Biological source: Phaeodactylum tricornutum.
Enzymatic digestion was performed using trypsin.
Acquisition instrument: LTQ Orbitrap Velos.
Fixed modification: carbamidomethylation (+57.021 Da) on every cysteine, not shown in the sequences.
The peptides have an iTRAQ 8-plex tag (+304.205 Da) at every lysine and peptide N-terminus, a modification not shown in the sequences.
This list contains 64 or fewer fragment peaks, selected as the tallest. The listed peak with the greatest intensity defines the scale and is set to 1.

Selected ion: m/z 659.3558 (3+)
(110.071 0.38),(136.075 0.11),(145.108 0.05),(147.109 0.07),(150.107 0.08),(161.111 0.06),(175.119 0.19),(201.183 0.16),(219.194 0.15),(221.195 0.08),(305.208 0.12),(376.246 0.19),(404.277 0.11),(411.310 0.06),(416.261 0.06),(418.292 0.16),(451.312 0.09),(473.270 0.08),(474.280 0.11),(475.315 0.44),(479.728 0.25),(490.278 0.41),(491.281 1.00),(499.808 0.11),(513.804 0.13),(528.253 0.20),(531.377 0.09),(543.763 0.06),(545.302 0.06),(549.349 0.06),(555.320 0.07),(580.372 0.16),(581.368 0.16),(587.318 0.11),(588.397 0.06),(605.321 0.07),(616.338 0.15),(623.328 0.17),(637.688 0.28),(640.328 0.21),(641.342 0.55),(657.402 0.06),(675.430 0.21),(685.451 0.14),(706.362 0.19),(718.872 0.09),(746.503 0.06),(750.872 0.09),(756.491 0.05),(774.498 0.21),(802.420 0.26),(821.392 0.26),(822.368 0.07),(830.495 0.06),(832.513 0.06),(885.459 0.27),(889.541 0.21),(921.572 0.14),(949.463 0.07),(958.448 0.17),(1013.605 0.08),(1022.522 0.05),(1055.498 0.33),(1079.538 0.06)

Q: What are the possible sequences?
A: LLGSVFPHDAQFQGR (0.99)

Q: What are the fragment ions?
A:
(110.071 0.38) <immonium H>,(136.075 0.11) <unassigned>,(145.108 0.05) <unassigned>,(147.109 0.07) <unassigned>,(150.107 0.08) <unassigned>,(161.111 0.06) <unassigned>,(175.119 0.19) <y1>,(201.183 0.16) <unassigned>,(219.194 0.15) <unassigned>,(221.195 0.08) <unassigned>,(305.208 0.12) <unassigned>,(376.246 0.19) <unassigned>,(404.277 0.11) <unassigned>,(411.310 0.06) <unassigned>,(416.261 0.06) <unassigned>,(418.292 0.16) <b1>,(451.312 0.09) <unassigned>,(473.270 0.08) <unassigned>,(474.280 0.11) <unassigned>,(475.315 0.44) <unassigned>,(479.728 0.25) <y8^2>,(490.278 0.41) <unassigned>,(491.281 1.00) <unassigned>,(499.808 0.11) <unassigned>,(513.804 0.13) <unassigned>,(528.253 0.20) <y9^2>,(531.377 0.09) <b2>,(543.763 0.06) <unassigned>,(545.302 0.06) <unassigned>,(549.349 0.06) <unassigned>,(555.320 0.07) <unassigned>,(580.372 0.16) <unassigned>,(581.368 0.16) <unassigned>,(587.318 0.11) <unassigned>,(588.397 0.06) <b3>,(605.321 0.07) <unassigned>,(616.338 0.15) <unassigned>,(623.328 0.17) <unassigned>,(637.688 0.28) <unassigned>,(640.328 0.21) <unassigned>,(641.342 0.55) <unassigned>,(657.402 0.06) <unassigned>,(675.430 0.21) <b4>,(685.451 0.14) <unassigned>,(706.362 0.19) <y6>,(718.872 0.09) <unassigned>,(746.503 0.06) <a5>,(750.872 0.09) <unassigned>,(756.491 0.05) <b5-H2O>,(774.498 0.21) <b5>,(802.420 0.26) <unassigned>,(821.392 0.26) <y7>,(822.368 0.07) <unassigned>,(830.495 0.06) <unassigned>,(832.513 0.06) <unassigned>,(885.459 0.27) <unassigned>,(889.541 0.21) <unassigned>,(921.572 0.14) <b6>,(949.463 0.07) <unassigned>,(958.448 0.17) <y8>,(1013.605 0.08) <unassigned>,(1022.522 0.05) <unassigned>,(1055.498 0.33) <y9>,(1079.538 0.06) <unassigned>

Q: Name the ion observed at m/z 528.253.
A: The signal at m/z 528.253 corresponds to y9^2, namely the last 9 residues (PHDAQFQGR), charge 2+.

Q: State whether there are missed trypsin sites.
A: Zero.